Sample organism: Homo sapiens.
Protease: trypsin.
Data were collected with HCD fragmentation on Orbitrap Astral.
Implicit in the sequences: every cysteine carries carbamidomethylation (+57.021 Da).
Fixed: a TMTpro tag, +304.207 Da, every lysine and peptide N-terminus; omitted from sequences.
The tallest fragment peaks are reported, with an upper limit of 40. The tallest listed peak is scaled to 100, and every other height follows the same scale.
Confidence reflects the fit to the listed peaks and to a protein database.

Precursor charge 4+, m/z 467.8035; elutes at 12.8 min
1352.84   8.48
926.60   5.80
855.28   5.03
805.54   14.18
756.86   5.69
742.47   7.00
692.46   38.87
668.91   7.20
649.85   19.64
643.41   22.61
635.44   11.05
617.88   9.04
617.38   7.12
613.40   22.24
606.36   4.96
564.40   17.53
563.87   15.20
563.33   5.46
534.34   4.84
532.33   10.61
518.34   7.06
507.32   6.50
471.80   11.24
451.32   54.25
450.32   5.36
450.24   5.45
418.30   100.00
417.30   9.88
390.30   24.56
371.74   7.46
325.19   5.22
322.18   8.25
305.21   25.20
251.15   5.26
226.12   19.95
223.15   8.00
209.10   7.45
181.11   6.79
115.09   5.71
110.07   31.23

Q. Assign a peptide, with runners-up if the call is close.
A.
#1 LPQVLAHLGALK | 0.99

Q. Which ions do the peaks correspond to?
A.
| m/z | ion |
|---|---|
| 110.07 | imm(H) |
| 181.11 | int. AH-CO |
| 209.10 | int. AH |
| 223.15 | int. HL-CO |
| 226.12 | int. PQ |
| 251.15 | int. HL |
| 305.21 | intact tag |
| 322.18 | int. LAH |
| 325.19 | int. PQV |
| 390.30 | a1 |
| 418.30 | b1 |
| 451.32 | y1 |
| 471.80 | y6++ |
| 507.32 | y7++ |
| 532.33 | b7++ |
| 563.87 | y8++ |
| 564.40 | y2 |
| 613.40 | y9++ |
| 617.38 | b9++ |
| 617.88 | b9++ 13C |
| 635.44 | y3 |
| 643.41 | b3 |
| 668.91 | y10-NH3++ |
| 692.46 | y4 |
| 742.47 | b4 |
| 805.54 | y5 |
| 926.60 | b6 |